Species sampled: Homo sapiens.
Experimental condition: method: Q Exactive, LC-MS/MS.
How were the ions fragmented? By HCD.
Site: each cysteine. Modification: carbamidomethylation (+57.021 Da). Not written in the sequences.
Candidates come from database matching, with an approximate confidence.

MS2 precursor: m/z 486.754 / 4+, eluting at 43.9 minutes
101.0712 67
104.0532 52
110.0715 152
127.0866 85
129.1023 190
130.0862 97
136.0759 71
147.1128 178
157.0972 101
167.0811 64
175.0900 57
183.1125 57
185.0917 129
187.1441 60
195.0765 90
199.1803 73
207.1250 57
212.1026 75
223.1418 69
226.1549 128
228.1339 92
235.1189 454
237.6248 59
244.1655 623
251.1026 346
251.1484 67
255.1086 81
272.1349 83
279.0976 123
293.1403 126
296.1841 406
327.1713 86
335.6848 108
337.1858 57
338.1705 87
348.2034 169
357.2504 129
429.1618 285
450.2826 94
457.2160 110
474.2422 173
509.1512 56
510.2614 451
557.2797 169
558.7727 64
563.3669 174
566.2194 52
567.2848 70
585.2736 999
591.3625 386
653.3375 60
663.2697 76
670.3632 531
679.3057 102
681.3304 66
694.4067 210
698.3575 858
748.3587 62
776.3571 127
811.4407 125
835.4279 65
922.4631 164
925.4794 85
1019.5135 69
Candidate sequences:
1. DRQGQIINPSEDPHLPK	near certain, 99%
Modifications: none
Bond coverage: 12 of 16
Species: Homo sapiens
Interpreted peaks:
101.0712 67 Imm-Q
104.0532 52 unassigned
110.0715 152 Imm-H
127.0866 85 unassigned
129.1023 190 y(1)-H2O
130.0862 97 y(1)-NH3
136.0759 71 unassigned
147.1128 178 y(1)
157.0972 101 int. PS-CO
167.0811 64 int. PS-H2O
175.0900 57 unassigned
183.1125 57 unassigned
185.0917 129 int. PS
187.1441 60 unassigned
195.0765 90 unassigned
199.1803 73 unassigned
207.1250 57 int. PH-CO
212.1026 75 int. NP
223.1418 69 unassigned
226.1549 128 y(2)-H2O
228.1339 92 int. IN
235.1189 454 int. PH
237.6248 59 unassigned
244.1655 623 y(2)
251.1026 346 unassigned
251.1484 67 int. HL
255.1086 81 b(2)-NH3
272.1349 83 b(2)
279.0976 123 unassigned
293.1403 126 b(5)²⁺
296.1841 406 y(5)²⁺
327.1713 86 unassigned
335.6848 108 unassigned
337.1858 57 unassigned
338.1705 87 unassigned
348.2034 169 int. PHL
357.2504 129 y(3)
429.1618 285 int. PSED
450.2826 94 unassigned
457.2160 110 b(4)
474.2422 173 unassigned
509.1512 56 unassigned
510.2614 451 y(9)²⁺
557.2797 169 a(5)
558.7727 64 y(10)-NH3²⁺
563.3669 174 unassigned
566.2194 52 unassigned
567.2848 70 y(10)²⁺
585.2736 999 b(5)
591.3625 386 y(5)
653.3375 60 unassigned
663.2697 76 int. PSEDPH
670.3632 531 a(6)
679.3057 102 unassigned
681.3304 66 b(6)-NH3
694.4067 210 unassigned
698.3575 858 b(6)
748.3587 62 unassigned
776.3571 127 unassigned
811.4407 125 b(7)
835.4279 65 y(7)
922.4631 164 y(8)
925.4794 85 b(8)
1019.5135 69 y(9)